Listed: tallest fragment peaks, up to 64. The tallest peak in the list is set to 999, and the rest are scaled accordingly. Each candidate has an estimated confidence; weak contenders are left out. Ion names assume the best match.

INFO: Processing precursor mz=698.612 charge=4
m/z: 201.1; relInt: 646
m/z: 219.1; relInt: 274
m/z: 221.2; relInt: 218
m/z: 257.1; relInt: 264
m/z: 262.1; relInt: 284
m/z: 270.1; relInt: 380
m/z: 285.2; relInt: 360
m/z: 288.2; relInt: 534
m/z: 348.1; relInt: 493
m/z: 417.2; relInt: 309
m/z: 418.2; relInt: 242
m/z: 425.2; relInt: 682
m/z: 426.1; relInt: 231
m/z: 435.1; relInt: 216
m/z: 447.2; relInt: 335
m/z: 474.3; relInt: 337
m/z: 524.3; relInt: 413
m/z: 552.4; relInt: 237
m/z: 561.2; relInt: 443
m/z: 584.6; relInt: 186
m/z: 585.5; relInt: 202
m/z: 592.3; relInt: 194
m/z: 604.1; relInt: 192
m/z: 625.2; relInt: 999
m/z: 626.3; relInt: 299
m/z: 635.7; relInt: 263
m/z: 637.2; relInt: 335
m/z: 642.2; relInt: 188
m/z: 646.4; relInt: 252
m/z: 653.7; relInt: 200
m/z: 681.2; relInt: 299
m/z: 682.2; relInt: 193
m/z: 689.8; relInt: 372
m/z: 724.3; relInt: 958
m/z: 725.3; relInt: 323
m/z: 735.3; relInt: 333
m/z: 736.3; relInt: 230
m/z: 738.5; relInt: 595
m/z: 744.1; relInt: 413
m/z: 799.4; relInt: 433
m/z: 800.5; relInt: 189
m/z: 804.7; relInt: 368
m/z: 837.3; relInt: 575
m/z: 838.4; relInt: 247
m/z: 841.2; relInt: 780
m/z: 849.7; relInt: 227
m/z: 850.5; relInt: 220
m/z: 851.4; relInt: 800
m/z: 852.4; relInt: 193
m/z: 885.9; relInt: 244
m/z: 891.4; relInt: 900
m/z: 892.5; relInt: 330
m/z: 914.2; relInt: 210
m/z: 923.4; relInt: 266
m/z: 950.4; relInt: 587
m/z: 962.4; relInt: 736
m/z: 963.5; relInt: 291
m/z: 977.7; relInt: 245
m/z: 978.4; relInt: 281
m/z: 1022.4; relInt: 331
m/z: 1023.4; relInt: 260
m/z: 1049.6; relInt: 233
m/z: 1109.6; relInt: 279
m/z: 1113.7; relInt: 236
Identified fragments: 262.1 (y2 +DK); 425.2 (y3 +Y); 524.3 (y4 +V); 625.2 (y5 +T); 724.3 (y6 +V); 837.3 (y7 +L); 1022.4 (y9 +GQ); 1049.6 (y18++); 738.5 (y19+++ +D); 201.1 (b2 +SL); 653.7 (b11++); 735.3 (b12++ +Y); 799.4 (b13++ +Q); 885.9 (b15++ +TA); 914.2 (b16++ +G); 978.4 (b17++ +Q); 426.1 (y3 M+1); 626.3 (y5 M+1); 725.3 (y6 M+1); 838.4 (y7 M+1); 1023.4 (y9 M+1)
Best match: SLYSKDELRDVYQTAGQLVTVYDK, firm, 99%
Mods: none; Calculated mass: 2790.4076 Da; Matched intensity: 38%; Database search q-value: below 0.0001; Source protein: Uncharacterized protein YhfF (yhfF, O07604); Residues: 39-62; Species: Bacillus subtilis; Measured neutral mass: 2790.419 Da; Order not shown by the fragments: S1-L2, Y3-K5, E7-V11, T14-A15, D23-K24

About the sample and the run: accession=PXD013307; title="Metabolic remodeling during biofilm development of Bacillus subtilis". The biological source of the sample is Bacillus subtilis subsp. subtilis NCIB 3610 = ATCC 6051 = DSM 10. Experimental condition: strain: NCIB 3610; material: pellicle biofilm cells; time: 32 h. The peptides result from digestion with trypsin. The technique used to fragment the peptides was HCD. Low-resolution MS/MS; allow 0.5 m/z on fragment masses.